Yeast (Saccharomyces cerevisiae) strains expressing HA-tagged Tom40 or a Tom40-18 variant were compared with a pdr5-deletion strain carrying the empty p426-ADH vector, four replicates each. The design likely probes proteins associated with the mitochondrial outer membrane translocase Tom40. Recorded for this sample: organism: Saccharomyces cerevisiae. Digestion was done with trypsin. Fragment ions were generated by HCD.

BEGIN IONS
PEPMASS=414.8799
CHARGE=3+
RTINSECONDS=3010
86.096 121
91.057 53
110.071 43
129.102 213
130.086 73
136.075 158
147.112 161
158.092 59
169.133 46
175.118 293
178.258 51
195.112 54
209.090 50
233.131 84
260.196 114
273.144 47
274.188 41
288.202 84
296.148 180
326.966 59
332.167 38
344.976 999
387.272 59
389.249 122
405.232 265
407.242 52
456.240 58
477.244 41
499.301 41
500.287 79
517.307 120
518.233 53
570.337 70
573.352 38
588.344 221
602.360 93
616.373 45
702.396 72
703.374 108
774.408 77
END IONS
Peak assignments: 175.12 -> y1; 288.20 -> y2; 389.25 -> y3; 517.31 -> y4; 588.34 -> y5; 703.37 -> y6; 774.41 -> y7; 456.24 -> y8^2+; 158.09 -> y1-17; 499.30 -> y4-18; 570.34 -> y5-18; 233.13 -> a2; 86.10 -> imm(L/I); 110.07 -> imm(H)
Leading candidate: M(ox)LAHAN(deam)AQTIR - very strong, 98%
Modified residues: oxidation on M1 and deamidation on N6
Error: -0.6 ppm
Intensity explained: 32%
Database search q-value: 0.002
Measured neutral mass: 1241.618 Da